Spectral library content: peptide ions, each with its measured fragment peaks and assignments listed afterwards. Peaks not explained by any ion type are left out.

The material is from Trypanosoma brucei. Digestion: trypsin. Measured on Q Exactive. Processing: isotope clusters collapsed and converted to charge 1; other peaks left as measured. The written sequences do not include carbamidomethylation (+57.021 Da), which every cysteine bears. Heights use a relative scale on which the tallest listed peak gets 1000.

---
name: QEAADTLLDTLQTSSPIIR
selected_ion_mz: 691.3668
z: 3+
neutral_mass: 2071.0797
x: [773.453, 901.512, 672.405, 175.119, 884.487, 498.341, 585.375, 711.336, 883.506, 101.072, 616.262, 312.119, 258.109, 442.252, 102.056, 230.115, 599.232]
rel_int: [1000, 942, 536, 530, 292, 291, 260, 198, 182, 156, 151, 150, 133, 127, 126, 122, 71]
ion: ["y7", "y8", "y6", "y1", "y8-NH3", "y4", "y5", "b7-H2O", "y8-H2O", "a1", "b6", "b3-NH3", "b2", "y8-H2O^2", "immonium E", "a2", "b6-NH3"]
Confidence: 0.99

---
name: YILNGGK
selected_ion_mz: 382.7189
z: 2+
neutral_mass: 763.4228
x: [488.283, 136.076, 249.160, 601.368, 375.199, 147.113, 187.108, 129.103, 277.155, 130.087, 358.173, 471.257, 199.181, 204.137, 227.176]
rel_int: [1000, 973, 487, 273, 212, 99, 92, 91, 90, 64, 40, 36, 26, 13, 11]
ion: ["y5", "immonium Y", "a2", "y6", "y4", "y1", "y2-NH3", "y1-H2O", "b2", "y1-NH3", "y4-NH3", "y5-NH3", "int. IL-CO", "y2", "int. IL"]
Confidence: 0.98

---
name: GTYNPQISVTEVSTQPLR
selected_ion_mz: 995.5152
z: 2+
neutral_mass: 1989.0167
x: [1216.651, 226.119, 136.076, 1030.558, 701.395, 1329.740, 1554.869, 278.114, 1129.627, 385.256, 339.203, 777.925, 304.129, 175.119, 800.458, 929.500, 340.162, 644.263, 757.354, 516.210, 101.072, 774.373, 368.229, 1198.658, 250.117, 198.124]
rel_int: [1000, 401, 360, 271, 199, 186, 171, 167, 158, 153, 147, 136, 135, 123, 121, 74, 50, 49, 38, 29, 27, 27, 26, 25, 20, 18]
ion: ["y11", "int. PQ", "immonium Y", "y9", "y6", "y12", "y14", "int. YN", "y10", "y3", "int. PQI", "y14^2", "b3-H2O", "y1", "y7", "y8", "int. NPQ", "b6-NH3", "b7-NH3", "b5-NH3", "immonium Q", "b7", "y3-NH3", "y11-H2O", "int. YN-CO", "int. PQ-CO"]
Confidence: 0.99

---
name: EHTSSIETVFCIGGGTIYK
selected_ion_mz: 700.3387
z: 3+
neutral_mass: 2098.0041
x: [120.081, 136.076, 129.103, 110.072, 147.113, 695.374, 130.087, 102.056, 808.455, 216.098, 966.453, 867.380, 1115.560, 228.135, 784.351, 310.175, 239.115, 133.043, 968.477, 267.111, 329.182, 885.397, 637.297, 434.197]
rel_int: [1000, 323, 319, 304, 213, 172, 170, 130, 122, 111, 94, 88, 84, 77, 70, 68, 63, 59, 55, 53, 43, 42, 41, 28]
ion: ["immonium F", "immonium Y", "y1-H2O", "immonium H", "y1", "y7", "y1-NH3", "a1", "y8", "int. GGT", "b9-H2O", "b8-H2O", "y10", "int. IGG", "b7", "y2", "a2", "immonium C(cam)", "y9", "b2", "int. GGTI", "b8", "b6-H2O", "b8-H2O^2"]
Confidence: 0.99